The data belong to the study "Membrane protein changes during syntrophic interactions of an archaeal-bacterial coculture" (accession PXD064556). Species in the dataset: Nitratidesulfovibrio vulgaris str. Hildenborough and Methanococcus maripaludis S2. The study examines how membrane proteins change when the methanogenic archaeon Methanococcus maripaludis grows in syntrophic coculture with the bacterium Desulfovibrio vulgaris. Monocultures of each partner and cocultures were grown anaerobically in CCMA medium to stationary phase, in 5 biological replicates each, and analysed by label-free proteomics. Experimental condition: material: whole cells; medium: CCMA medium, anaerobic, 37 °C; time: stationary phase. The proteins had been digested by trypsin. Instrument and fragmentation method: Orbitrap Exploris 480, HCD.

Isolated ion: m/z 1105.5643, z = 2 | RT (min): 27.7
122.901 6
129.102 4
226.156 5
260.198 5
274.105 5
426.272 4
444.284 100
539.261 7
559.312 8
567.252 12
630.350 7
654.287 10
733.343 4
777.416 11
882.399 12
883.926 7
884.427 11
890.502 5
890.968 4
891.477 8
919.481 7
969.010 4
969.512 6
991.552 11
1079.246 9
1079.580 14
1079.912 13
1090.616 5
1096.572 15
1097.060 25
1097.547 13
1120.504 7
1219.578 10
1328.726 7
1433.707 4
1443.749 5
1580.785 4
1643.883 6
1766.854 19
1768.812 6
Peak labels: 260.198 [y2], 444.284 [y4], 559.312 [y5], 630.350 [y6], 777.416 [y7], 890.502 [y8], 991.552 [y9], 1090.616 [y10], 1328.726 [y12], 1443.749 [y13], 1643.883 [y15], 890.968 [y16^2], 919.481 [y17^2], 969.010 [y18^2], 274.105 [b3], 567.252 [b6], 654.287 [b7], 882.399 [b9], 1120.504 [b11], 1219.578 [b12], 1433.707 [b14], 1580.785 [b15], 1766.854 [b17], 883.926 [b17^2], 129.102 [y1-H2O], 426.272 [y4-H2O], 539.261 [a6], 1097.060 [precursor-NH3^2], 884.427 [b17^2 M+1], 891.477 [y16^2 M+1], 969.512 [y18^2 M+1]
Putative peptide: SGEVGHSLDTHVTLFADPSLK, probability 0.99
Modifications: none; Formula: C97H152N26O33; Precursor mass error: +5.7 ppm; Bond coverage: 15 of 20; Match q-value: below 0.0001; Source protein: Isoleucine--tRNA ligase (ileS, Q72AR5); Residues: 834-854; Observed mass: 2209.114 Da